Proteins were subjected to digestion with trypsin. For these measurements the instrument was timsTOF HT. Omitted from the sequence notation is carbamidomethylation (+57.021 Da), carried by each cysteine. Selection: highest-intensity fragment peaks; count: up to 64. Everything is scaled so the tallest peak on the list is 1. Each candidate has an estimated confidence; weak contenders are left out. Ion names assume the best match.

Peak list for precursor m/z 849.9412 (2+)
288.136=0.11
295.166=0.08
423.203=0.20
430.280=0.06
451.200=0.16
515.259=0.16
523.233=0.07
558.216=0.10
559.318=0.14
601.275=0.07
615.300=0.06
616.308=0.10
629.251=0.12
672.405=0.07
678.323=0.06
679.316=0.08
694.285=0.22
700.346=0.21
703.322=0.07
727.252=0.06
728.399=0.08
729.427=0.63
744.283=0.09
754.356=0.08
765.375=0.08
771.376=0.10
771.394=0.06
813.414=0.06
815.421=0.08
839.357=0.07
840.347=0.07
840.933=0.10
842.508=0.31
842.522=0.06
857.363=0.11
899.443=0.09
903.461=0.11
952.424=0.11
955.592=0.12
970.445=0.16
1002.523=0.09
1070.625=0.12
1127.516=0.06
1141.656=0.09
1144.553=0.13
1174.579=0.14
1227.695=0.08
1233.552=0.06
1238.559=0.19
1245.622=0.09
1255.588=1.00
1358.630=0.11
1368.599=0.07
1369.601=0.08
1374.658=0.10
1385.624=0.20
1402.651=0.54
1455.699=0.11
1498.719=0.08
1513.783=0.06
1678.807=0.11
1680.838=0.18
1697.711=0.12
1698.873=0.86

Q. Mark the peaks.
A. 1698.873 is prec+, 729.427 is y7+, 842.508 is y8+, 970.445 is b9+, 559.318 is y5+, 629.251 is b6+, 955.592 is y9+, 1070.625 is y10+, 857.363 is b8+, 840.933 is prec-H2O++, 558.216 is b5+, 744.283 is b7+, 1141.656 is y11+, 839.357 is b8-H2O+, 672.405 is y6+, 727.252 is b7-NH3+, 1513.783 is y14+, 430.280 is y4+

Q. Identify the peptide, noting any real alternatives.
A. ANENEADLIGLELAAR
P(correct): 99%

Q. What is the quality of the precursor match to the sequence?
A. The calculated m/z is 849.9365, so the error is +5.5 ppm.